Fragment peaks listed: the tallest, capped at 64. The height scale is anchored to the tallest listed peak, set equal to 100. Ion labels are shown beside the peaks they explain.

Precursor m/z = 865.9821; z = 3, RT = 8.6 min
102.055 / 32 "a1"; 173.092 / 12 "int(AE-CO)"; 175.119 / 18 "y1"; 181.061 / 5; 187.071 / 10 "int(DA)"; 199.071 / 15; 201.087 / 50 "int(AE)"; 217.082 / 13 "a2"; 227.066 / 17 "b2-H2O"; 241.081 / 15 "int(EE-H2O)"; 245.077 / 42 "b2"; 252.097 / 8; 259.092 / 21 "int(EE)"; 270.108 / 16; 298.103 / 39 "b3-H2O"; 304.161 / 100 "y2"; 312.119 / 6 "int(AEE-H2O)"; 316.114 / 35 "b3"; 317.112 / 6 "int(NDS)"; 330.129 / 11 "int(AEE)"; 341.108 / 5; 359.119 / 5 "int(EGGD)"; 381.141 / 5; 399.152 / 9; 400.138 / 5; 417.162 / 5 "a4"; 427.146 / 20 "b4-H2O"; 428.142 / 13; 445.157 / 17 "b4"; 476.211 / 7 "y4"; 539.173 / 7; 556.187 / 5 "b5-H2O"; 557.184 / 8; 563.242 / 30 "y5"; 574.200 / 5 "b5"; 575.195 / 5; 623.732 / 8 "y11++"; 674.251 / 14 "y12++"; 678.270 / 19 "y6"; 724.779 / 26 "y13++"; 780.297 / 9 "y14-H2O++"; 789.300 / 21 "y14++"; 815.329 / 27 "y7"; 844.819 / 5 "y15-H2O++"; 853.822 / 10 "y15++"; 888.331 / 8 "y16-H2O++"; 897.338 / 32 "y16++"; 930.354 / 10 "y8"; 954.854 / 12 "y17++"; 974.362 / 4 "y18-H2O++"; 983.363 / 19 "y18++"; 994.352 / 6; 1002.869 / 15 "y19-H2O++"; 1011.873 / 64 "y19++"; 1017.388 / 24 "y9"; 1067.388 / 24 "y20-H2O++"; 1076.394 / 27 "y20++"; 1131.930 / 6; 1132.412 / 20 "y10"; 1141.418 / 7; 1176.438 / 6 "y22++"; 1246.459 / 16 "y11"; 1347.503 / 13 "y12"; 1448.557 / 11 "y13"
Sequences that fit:
1. EDAEEGGDSEETTNDSDHDSGDER, almost certain
Modified residues: none
Elemental formula: C96H142N30O55
Precursor mass error: +0.3 ppm
Intensity explained: 89%
Source protein: SIT4-associating protein SAP190 (SAP190, P36123)
Position in protein: 169-192
Neutral mass: 2594.924 Da
Stretches of unproven order: E1-D2, G21-D22

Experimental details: Sample source (organism): Saccharomyces cerevisiae. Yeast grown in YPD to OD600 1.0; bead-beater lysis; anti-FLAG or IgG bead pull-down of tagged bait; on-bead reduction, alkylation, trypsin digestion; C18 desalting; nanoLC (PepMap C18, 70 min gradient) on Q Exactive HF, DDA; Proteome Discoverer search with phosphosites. Conditions of this sample: material: affinity-purified protein complexes from cell lysate; medium: YPD rich medium; time: grown to OD600 1.0; extract: anti-FLAG or IgG bead affinity purification, on-bead trypsin digest. Cleavage enzyme: trypsin. Setup: Q Exactive HF, HCD.